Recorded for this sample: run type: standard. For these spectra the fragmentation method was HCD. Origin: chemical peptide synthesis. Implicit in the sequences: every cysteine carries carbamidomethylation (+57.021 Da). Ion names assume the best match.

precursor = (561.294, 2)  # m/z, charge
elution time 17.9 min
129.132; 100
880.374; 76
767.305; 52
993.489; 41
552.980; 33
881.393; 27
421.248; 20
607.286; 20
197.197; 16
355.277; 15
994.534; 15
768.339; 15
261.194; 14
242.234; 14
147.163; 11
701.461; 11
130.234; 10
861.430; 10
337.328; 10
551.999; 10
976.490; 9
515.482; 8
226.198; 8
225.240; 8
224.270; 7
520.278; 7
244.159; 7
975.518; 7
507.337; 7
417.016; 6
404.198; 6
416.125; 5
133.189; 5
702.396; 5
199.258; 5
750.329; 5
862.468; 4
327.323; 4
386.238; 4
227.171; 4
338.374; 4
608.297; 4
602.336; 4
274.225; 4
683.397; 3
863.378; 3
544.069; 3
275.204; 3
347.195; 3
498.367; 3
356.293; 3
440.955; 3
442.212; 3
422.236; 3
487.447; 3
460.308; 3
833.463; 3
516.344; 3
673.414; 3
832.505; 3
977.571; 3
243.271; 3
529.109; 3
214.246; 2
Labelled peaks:
  607.29 y5
  767.31 y6
  993.49 y8
  355.28 b3
  602.34 b5
  861.43 b7
  863.38 y7-NH3
  683.40 b6-H2O
Peptide matches:
1. KLICSVCNK | 95%
Modified residues: only the fixed ones
Formula: C46H84N14O14S2
Calculated mass: 1120.5733 Da
Intensity explained: 21%